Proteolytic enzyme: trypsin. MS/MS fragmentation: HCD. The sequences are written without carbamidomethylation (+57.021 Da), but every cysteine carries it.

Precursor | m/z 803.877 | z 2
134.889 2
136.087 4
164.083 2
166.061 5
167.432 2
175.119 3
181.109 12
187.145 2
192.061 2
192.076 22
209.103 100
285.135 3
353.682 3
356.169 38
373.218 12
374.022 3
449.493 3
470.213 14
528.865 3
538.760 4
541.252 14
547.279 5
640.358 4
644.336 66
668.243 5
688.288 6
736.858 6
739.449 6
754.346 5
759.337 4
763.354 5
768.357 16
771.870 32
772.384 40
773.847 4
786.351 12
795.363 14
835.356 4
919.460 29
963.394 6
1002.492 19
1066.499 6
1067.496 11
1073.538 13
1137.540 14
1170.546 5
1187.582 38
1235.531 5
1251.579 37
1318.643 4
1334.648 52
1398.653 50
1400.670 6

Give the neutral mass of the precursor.
Using (m/z − 1.00728) × 2, the mass is 1605.739 Da.

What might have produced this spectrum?
AHFNAM[Oxidation]FQPSSPTR - high, 99%

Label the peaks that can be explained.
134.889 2 unknown
136.087 4 unknown
164.083 2 unknown
166.061 5 unknown
167.432 2 unknown
175.119 3 y1
181.109 12 a2
187.145 2 unknown
192.061 2 unknown
192.076 22 unknown
209.103 100 b2
285.135 3 int. HF
353.682 3 unknown
356.169 38 b3
373.218 12 y3
374.022 3 unknown
449.493 3 unknown
470.213 14 b4
528.865 3 unknown
538.760 4 unknown
541.252 14 b5
547.279 5 y5
640.358 4 unknown
644.336 66 y6
668.243 5 unknown
688.288 6 b6
736.858 6 unknown
739.449 6 unknown
754.346 5 unknown
759.337 4 unknown
763.354 5 unknown
768.357 16 y13^2+
771.870 32 unknown
772.384 40 unknown
773.847 4 unknown
786.351 12 unknown
795.363 14 p-NH3^2+
835.356 4 b7
919.460 29 y8
963.394 6 unknown
1002.492 19 unknown
1066.499 6 y9
1067.496 11 unknown
1073.538 13 y10-CH4SO
1137.540 14 y10
1170.546 5 unknown
1187.582 38 y11-CH4SO
1235.531 5 unknown
1251.579 37 y11
1318.643 4 unknown
1334.648 52 y12-CH4SO
1398.653 50 y12
1400.670 6 unknown

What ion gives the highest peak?
Identity of m/z 209.103: b2 - the first 2 residues (AH), charge 1+.